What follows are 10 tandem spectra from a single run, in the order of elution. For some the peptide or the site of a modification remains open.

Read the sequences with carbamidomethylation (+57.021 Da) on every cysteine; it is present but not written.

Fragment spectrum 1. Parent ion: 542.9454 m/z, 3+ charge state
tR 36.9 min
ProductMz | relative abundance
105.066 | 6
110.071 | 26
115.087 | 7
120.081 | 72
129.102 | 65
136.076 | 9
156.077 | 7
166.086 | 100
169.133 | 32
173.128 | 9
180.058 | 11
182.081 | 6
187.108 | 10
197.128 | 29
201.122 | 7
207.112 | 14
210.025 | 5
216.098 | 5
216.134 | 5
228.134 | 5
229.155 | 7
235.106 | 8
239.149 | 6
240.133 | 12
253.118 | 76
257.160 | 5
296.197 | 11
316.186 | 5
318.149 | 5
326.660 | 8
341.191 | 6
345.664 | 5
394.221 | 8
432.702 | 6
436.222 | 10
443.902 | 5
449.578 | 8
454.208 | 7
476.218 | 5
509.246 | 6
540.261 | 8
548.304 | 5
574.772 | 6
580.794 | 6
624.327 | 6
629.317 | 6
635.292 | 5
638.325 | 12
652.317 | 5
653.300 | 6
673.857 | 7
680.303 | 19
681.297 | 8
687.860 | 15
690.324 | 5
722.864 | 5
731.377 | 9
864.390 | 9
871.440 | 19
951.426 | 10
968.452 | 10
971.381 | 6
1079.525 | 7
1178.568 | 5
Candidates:
#1 KQHN(deam)SGPNSKPVVSF, more likely than not, 80%
#2 KQHNSGPN(deam)SKPVVSF, less likely, 15%
The site of the modification is ambiguous.
Identified fragments under the best match: 110.071 is imm(H); 120.081 is b2-H2O++; 166.086 is y1+; 169.133 is int. PV-CO; 187.108 is int. VS; 197.128 is int. PV; 216.134 is int. SK; 235.106 is y2-H2O+; 239.149 is b2-H2O+; 240.133 is b2-NH3+; 253.118 is y2+; 257.160 is b2+; 296.197 is int. PVV; 318.149 is b6-H2O++; 394.221 is b3+; 432.702 is b8++; 476.218 is b9++; 509.246 is b4+; 540.261 is b10++; 548.304 is y5+; 629.317 is b12-H2O++; 635.292 is b6-H2O+; 638.325 is b12++; 653.300 is b6+; 687.860 is b13++; 722.864 is b14-NH3++; 731.377 is b14++; 864.390 is b8+; 951.426 is b9+; 1079.525 is b10+

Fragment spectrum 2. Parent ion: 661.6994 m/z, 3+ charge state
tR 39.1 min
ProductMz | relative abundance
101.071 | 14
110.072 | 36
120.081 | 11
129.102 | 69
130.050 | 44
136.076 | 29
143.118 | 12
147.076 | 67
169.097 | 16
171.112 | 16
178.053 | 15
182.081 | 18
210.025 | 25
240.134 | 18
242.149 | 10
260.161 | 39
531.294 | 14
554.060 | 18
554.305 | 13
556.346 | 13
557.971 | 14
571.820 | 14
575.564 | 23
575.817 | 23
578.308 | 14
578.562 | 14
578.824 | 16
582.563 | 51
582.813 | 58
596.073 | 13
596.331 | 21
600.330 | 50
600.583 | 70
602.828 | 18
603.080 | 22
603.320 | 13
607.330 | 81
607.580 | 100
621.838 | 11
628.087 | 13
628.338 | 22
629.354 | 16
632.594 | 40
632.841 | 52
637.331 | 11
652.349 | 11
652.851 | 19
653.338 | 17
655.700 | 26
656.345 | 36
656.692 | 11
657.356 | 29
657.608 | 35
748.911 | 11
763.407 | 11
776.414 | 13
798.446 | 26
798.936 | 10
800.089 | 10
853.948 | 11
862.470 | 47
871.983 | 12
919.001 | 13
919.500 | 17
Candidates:
#1 ISAVHRNSAASGLFIQAIQ, about even, 60%
Identified fragments: 101.071 is imm(Q); 110.072 is imm(H); 120.081 is imm(F); 130.050 is y1-NH3+; 147.076 is y1+; 242.149 is y2-H2O+; 260.161 is y2+; 632.841 is b13++; 655.700 is p-H2O+++; 853.948 is b17-NH3++; 862.470 is b17++; 919.001 is b18++; 919.500 is b18++ isotope

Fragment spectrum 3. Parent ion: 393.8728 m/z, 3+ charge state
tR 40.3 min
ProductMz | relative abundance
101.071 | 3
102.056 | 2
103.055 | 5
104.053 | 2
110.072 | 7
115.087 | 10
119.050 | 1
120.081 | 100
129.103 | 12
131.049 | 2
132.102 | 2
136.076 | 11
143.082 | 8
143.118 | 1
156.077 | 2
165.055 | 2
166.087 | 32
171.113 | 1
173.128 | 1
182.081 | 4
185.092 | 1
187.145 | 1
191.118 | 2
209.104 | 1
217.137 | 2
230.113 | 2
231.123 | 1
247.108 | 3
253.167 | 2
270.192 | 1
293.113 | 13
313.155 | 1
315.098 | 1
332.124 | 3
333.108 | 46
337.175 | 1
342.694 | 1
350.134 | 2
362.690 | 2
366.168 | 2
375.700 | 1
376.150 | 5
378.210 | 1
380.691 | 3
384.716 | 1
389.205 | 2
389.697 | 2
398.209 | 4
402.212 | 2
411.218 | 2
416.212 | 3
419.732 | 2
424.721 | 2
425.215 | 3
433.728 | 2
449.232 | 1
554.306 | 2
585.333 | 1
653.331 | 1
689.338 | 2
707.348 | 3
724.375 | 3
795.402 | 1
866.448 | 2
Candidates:
#1 AASKHATQAFF picked at isotope +1, highly likely, 95%
Identified fragments: 101.071 is imm(Q); 110.072 is imm(H); 115.087 is a2+; 120.081 is imm(F); 143.082 is b2+; 166.087 is y1+; 209.104 is int. HA; 230.113 is b3+; 313.155 is y2+; 389.205 is b8-H2O++; 389.697 is b8-NH3++; 398.209 is b8++; 424.721 is b9-H2O++; 425.215 is b9-NH3++; 433.728 is b9++; 866.448 is b9+

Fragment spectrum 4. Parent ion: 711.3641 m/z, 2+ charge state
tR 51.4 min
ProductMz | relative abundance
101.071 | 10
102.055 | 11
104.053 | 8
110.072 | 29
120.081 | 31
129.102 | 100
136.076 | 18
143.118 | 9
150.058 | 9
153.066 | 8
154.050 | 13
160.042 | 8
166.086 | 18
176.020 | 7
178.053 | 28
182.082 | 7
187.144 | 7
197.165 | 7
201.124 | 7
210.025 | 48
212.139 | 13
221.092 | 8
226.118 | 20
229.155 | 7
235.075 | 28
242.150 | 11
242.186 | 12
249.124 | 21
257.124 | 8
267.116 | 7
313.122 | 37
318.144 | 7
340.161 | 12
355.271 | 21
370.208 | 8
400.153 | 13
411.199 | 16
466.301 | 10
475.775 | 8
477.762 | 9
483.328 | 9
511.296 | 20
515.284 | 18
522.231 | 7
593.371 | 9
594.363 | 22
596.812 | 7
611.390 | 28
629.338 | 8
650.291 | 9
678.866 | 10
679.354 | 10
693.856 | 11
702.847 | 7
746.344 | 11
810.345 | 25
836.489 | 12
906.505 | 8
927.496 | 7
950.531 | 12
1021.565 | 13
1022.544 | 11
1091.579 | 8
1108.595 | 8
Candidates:
#1 KLIQQPQNASM(ox)F picked at isotope +1, highly likely, 90%
Identified fragments: 101.071 is imm(Q); 104.053 is imm(M); 120.081 is imm(F); 166.086 is y1+; 242.186 is b2+; 249.124 is y2-CH4SO+; 313.122 is y2+; 340.161 is int. PQN; 355.271 is b3+; 370.208 is int. IQQ; 400.153 is y3+; 411.199 is int. PQNA; 466.301 is b4-NH3+; 475.775 is b8++; 483.328 is b4+; 511.296 is b9++; 593.371 is b5-H2O+; 594.363 is b5-NH3+; 611.390 is b5+; 678.866 is p-CH4SO++; 746.344 is y7-CH4SO+; 810.345 is y7+; 836.489 is b7+; 950.531 is b8+; 1021.565 is b9+; 1091.579 is b10-NH3+; 1108.595 is b10+

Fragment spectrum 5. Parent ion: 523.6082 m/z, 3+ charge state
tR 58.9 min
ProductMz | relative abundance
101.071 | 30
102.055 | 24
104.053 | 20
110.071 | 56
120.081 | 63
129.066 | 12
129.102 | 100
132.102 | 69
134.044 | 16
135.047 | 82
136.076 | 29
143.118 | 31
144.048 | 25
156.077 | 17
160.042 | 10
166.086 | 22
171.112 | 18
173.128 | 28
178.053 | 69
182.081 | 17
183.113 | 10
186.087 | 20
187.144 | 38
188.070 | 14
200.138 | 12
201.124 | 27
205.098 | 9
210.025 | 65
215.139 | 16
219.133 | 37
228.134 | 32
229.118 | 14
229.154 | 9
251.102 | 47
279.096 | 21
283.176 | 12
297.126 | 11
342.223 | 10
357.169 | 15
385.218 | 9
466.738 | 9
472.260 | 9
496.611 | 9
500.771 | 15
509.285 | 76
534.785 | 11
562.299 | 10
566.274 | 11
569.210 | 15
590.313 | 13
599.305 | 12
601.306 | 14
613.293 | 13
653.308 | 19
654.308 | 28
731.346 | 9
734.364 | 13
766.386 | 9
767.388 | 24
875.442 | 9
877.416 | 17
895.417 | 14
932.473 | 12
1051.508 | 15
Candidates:
#1 EAVHQTTQVGLGQSL picked at isotope +1, highly likely, 85%
Identified fragments: 101.071 is imm(Q); 102.055 is a1+; 110.071 is imm(H); 132.102 is y1+; 201.124 is y2-H2O+; 219.133 is y2+; 877.416 is b8-H2O+; 895.417 is b8+; 1051.508 is b10+

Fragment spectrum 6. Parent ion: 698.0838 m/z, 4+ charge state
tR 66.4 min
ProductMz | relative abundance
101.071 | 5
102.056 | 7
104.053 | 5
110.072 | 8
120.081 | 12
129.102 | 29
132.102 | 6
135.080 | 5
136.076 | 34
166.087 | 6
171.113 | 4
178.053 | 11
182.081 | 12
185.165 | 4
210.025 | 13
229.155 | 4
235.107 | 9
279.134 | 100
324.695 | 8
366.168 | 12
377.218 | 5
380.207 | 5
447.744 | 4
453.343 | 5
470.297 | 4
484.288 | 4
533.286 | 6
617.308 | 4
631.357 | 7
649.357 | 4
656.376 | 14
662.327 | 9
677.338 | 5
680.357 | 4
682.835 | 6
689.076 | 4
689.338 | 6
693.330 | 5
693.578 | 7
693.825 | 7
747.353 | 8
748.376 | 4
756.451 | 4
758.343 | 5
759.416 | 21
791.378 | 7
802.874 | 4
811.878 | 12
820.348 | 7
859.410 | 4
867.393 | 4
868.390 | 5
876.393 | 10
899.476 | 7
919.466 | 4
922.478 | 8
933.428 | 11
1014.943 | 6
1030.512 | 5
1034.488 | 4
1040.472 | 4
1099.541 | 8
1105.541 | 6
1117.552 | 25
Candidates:
#1 IVRDFQYNEEEMKADKEEMNRL picked at isotope +2, almost certain, 99%
Identified fragments: 101.071 is imm(Q); 102.056 is imm(E); 104.053 is imm(M); 120.081 is imm(F); 132.102 is y1+; 136.076 is imm(Y); 185.165 is a2+; 380.207 is b6++; 484.288 is b4+; 533.286 is y4+; 617.308 is y10++; 631.357 is b5+; 662.327 is y5+; 682.835 is y11++; 693.330 is p-NH3++++; 693.578 is p-NH3++++ isotope; 693.825 is p-NH3++++ 2nd isotope; 747.353 is y12++; 759.416 is b6+; 791.378 is y6+; 802.874 is y13-H2O++; 811.878 is y13++; 867.393 is y14-H2O++; 876.393 is y14++; 919.466 is y7+; 922.478 is b7+; 933.428 is y15++; 1014.943 is y16++; 1034.488 is y8+; 1105.541 is y9+

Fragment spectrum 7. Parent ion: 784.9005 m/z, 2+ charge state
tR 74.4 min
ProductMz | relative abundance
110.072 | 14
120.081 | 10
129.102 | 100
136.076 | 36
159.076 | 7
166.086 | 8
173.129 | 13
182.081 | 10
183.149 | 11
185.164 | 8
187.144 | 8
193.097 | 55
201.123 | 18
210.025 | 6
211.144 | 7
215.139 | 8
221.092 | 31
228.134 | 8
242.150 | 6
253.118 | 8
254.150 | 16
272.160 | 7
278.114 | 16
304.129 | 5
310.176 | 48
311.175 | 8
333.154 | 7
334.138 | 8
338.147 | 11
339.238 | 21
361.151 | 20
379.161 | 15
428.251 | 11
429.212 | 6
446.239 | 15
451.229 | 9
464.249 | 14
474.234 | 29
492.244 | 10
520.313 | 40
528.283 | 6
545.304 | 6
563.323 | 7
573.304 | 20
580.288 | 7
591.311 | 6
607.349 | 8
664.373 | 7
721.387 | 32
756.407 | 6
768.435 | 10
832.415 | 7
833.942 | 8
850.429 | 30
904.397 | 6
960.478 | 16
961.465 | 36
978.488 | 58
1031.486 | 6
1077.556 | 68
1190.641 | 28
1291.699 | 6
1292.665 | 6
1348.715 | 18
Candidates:
#1 GYGTLVQEGGSPIKY, almost certain, 99%
Identified fragments: 136.076 is imm(Y); 159.076 is int. GT; 182.081 is y1+; 183.149 is int. PI-CO; 187.144 is int. TL-CO; 193.097 is a2+; 211.144 is int. PI; 215.139 is int. TL; 221.092 is b2+; 228.134 is int. VQ; 254.150 is int. GTL-H2O; 272.160 is int. GTL; 278.114 is b3+; 310.176 is y2+; 339.238 is int. PIK; 361.151 is b4-H2O+; 379.161 is b4+; 464.249 is a5+; 474.234 is b5-H2O+; 492.244 is b5+; 520.313 is y4+; 563.323 is a6+; 573.304 is b6-H2O+; 591.311 is b6+; 607.349 is y5+; 721.387 is y7+; 832.415 is y8-H2O+; 850.429 is y8+; 960.478 is y9-H2O+; 961.465 is y9-NH3+; 978.488 is y9+; 1031.486 is b11-H2O+; 1077.556 is y10+; 1190.641 is y11+; 1291.699 is y12+; 1348.715 is y13+

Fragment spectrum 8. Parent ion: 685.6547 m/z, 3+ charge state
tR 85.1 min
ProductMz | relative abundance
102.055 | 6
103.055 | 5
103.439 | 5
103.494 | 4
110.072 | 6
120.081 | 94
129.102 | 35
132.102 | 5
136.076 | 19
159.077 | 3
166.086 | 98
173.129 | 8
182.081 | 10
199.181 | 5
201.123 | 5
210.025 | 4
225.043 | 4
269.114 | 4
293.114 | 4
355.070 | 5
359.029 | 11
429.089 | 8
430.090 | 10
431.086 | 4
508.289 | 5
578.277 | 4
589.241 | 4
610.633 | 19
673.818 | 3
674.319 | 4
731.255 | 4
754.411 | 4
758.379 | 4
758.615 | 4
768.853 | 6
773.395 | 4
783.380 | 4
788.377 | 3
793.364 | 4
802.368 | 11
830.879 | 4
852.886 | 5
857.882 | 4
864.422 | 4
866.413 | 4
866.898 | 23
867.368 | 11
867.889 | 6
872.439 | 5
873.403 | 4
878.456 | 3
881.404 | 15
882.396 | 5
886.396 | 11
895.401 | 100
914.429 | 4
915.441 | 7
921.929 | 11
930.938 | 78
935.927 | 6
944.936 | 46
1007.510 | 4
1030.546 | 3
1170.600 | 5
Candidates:
#1 EGMRDCINTIRQEEGVF picked at isotope +1, highly likely, 90%
Identified fragments: 102.055 is a1+; 120.081 is imm(F); 159.077 is a2+; 166.086 is y1+; 589.241 is b5+; 673.818 is b11++; 674.319 is b11++ isotope; 731.255 is b6-H2O+; 793.364 is b13-H2O++; 802.368 is b13++; 857.882 is b14-H2O++; 864.422 is y7+; 866.898 is b14++; 886.396 is b15-H2O++; 895.401 is b15++; 935.927 is b16-H2O++; 944.936 is b16++

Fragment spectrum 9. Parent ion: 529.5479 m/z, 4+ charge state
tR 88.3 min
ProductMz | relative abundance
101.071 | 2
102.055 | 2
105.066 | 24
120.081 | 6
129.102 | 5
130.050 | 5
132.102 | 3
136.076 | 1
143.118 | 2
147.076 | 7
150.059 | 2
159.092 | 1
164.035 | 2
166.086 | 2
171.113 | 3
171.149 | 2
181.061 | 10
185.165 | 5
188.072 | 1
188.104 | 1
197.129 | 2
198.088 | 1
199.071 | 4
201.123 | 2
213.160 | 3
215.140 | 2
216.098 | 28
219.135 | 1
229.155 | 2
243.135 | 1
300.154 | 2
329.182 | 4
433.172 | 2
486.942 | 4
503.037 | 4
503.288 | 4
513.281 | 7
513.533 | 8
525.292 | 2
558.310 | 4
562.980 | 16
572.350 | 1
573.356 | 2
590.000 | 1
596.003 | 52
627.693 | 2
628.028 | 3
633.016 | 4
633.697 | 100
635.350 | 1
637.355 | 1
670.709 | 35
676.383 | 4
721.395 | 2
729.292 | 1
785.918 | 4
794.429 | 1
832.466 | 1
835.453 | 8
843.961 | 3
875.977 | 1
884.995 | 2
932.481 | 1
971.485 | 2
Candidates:
#1 SQLVVETIRRLGERNGSSL picked at isotope +1, almost certain, 99%
Identified fragments: 101.071 is imm(Q); 102.055 is imm(E); 132.102 is y1+; 143.118 is int. LG-CO; 171.113 is int. LG; 185.165 is int. LV-CO; 188.104 is a2+; 197.129 is int. TI-H2O; 198.088 is b2-H2O+; 199.071 is b2-NH3+; 201.123 is y2-H2O+; 213.160 is int. LV; 215.140 is int. TI; 216.098 is b2+; 219.135 is y2+; 300.154 is int. LGE; 329.182 is b3+; 486.942 is y13+++; 562.980 is y15+++; 596.003 is y16+++; 633.697 is y17+++; 676.383 is y18+++; 721.395 is y13-NH3++; 785.918 is y14-NH3++; 794.429 is y14++; 835.453 is y15-NH3++; 843.961 is y15++; 884.995 is y16-NH3++; 932.481 is y9+

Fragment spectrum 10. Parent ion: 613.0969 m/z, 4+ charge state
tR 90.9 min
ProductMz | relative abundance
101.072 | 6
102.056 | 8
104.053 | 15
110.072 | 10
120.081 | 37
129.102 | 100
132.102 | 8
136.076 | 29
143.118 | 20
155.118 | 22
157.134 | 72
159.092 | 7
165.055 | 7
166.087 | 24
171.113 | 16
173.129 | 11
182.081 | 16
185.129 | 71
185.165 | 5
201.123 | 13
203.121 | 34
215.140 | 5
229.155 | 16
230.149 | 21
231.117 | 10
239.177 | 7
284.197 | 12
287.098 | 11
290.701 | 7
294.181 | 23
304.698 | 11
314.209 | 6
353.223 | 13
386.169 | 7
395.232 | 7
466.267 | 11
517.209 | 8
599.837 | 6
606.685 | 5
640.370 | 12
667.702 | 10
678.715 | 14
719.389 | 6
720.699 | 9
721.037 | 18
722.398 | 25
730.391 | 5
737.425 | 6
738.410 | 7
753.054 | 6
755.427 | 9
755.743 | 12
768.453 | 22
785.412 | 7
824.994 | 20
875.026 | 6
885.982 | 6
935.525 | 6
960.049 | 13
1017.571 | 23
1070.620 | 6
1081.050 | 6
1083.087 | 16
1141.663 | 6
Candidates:
#1 LAVMDGNVITAKRTAAVSAIATKF picked at isotope +1, almost certain, 99%
Identified fragments: 104.053 is imm(M); 120.081 is imm(F); 143.118 is int. AV-CO; 157.134 is a2+; 166.087 is y1+; 171.113 is int. AV; 185.129 is b2+; 203.121 is int. VM-CO; 215.140 is int. IT; 230.149 is int. TK; 231.117 is int. VM; 284.197 is b3+; 287.098 is int. DGN; 294.181 is y2+; 314.209 is int. VIT; 386.169 is int. DGNV; 395.232 is y3+; 466.267 is y4+; 640.370 is y19+++; 678.715 is y20+++; 722.398 is y21+++; 737.425 is y7+; 755.427 is y22+++; 768.453 is y15++; 824.994 is y16++; 935.525 is b19++; 960.049 is y19++; 1017.571 is y20++; 1083.087 is y21++

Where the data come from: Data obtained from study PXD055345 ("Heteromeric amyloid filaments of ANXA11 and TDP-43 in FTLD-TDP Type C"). Organism: Homo sapiens. Sample conditions: material: prefrontal cortex, sarkosyl-insoluble filament extract; clinical group: FTLD-TDP type C; extract: sarkosyl-insoluble, chymotrypsin digest; fraction: 3. Protease used: chymotrypsin. Instrument = Q Exactive Plus; fragmentation = HCD.